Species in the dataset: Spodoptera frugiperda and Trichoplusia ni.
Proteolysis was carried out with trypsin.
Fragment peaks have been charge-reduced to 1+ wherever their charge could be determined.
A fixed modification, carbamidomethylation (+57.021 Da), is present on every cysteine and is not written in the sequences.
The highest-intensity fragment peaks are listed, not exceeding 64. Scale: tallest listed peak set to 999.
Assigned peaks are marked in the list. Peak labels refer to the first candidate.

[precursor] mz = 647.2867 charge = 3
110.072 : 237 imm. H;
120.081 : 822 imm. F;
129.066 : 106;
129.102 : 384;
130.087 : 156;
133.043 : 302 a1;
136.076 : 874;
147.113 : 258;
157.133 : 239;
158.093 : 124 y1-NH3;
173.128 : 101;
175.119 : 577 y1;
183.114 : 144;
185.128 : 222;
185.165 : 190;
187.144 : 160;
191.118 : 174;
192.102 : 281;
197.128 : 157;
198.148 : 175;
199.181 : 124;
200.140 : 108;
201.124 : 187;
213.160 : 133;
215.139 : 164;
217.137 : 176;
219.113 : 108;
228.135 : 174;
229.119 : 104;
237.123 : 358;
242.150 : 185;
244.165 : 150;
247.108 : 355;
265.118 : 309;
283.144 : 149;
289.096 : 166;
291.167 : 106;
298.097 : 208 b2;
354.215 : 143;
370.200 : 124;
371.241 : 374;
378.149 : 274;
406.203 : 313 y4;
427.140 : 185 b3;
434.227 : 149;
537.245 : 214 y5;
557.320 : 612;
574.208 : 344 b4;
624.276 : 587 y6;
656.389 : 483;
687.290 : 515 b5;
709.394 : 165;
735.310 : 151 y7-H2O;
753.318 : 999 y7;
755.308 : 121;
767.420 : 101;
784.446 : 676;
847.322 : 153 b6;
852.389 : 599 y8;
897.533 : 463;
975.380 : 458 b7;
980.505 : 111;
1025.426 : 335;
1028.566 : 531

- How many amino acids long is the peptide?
  Residues: 16.

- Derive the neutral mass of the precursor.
  1938.838 Da, where the mass equals 3 times (m/z − 1.00728).

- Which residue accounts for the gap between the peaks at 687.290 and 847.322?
  The observed gap, 160.032, agrees with the residue mass of cysteine (C) with carbamidomethylation, 160.031.

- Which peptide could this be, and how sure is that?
  CHEFICQLVESMSSGR
Chance of being right: 99%

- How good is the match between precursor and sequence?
  Theoretical m/z = 647.2868, thus error = -0.2 ppm.

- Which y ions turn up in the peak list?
  y1, y4, y5, y6, y7 and y8.

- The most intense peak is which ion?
  m/z 753.318, ion y7, the last 7 residues (ESMSSGR), charge 1+.

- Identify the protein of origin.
  N-terminal acetyltransferase B complex subunit MDM20 homolog (LOC118274944, A0A9R0EXA3, Spodoptera frugiperda), residues 295 to 310 (not unique: other genes encoding it, 1).